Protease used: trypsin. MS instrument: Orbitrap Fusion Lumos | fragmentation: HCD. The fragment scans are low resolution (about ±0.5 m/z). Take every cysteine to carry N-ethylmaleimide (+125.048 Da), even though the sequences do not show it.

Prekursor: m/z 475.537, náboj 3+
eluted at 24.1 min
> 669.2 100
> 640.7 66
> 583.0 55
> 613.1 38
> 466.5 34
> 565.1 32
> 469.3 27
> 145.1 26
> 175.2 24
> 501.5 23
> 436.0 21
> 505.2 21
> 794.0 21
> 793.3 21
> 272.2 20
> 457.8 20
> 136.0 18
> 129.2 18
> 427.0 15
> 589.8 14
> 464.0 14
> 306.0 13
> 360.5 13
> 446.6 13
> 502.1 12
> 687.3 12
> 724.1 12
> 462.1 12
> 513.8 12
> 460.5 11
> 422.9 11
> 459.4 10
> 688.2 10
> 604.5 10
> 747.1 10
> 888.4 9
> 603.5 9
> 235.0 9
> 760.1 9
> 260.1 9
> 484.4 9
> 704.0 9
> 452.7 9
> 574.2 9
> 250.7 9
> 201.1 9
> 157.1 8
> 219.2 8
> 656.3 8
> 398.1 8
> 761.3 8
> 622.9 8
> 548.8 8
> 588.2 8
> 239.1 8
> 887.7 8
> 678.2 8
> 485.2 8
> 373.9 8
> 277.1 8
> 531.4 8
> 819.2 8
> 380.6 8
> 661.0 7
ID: SGDYNQFWHDR, 0.99
Intensity explained: 41%; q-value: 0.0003
Fragment ions: 136.0 Imm-Y | 145.1 b2 | 157.1 y1-H2O | 175.2 y1 | 260.1 b3 or b5-H2O++ | 380.6 y5++ | 422.9 b4 | 427.0 y3 | 446.6 y10+++ | 502.1 y7++ | 583.0 y8++ | 613.1 y4 | 640.7 y9++ | 669.2 y10++ | 760.1 y5 | 888.4 y6